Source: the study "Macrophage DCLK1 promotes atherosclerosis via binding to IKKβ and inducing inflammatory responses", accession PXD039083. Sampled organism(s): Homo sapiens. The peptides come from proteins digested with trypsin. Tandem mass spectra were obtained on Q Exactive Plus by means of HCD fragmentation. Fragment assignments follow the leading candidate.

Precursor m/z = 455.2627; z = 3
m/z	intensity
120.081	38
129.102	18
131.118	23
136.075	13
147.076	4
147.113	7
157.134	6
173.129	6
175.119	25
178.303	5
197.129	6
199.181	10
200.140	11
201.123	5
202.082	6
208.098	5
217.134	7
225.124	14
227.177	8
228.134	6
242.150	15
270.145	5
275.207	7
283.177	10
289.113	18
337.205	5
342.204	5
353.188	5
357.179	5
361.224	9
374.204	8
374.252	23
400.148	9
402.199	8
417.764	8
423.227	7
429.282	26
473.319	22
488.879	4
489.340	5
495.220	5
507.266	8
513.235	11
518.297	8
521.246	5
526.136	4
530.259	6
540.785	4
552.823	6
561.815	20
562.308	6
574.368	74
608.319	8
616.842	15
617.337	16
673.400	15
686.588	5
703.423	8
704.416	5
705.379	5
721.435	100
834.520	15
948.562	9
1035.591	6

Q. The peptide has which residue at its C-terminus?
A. Arginine, written R.

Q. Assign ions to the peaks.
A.
721.435	y6
574.368	y5
120.081	immonium F
175.119	y1
374.252	y3
473.319	y4
561.815	y10++
289.113	int(SSN)
617.337	y11-NH3++
616.842	y11-H2O++
242.150	b2
834.520	y7
225.124	b2-NH3
200.140	int(AK)
513.235	b5-NH3
948.562	y8
361.224	y6++
518.297	y9++
417.764	y7++
703.423	y6-H2O
402.199	int(SSNI)
530.259	b5
228.134	int(NI)
173.129	int(TV-CO)
1035.591	y9
202.082	int(SN)
704.416	y6-NH3
201.123	int(TV)

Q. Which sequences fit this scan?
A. {"LQSSNIFTVAKR": "firm, 99%"}

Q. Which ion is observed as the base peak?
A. m/z 721.435 is due to y6, that is, the last 6 residues (FTVAKR), charge 1+.

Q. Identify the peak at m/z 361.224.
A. m/z 361.224 is due to y6++, that is, the last 6 residues (FTVAKR), charge 2+.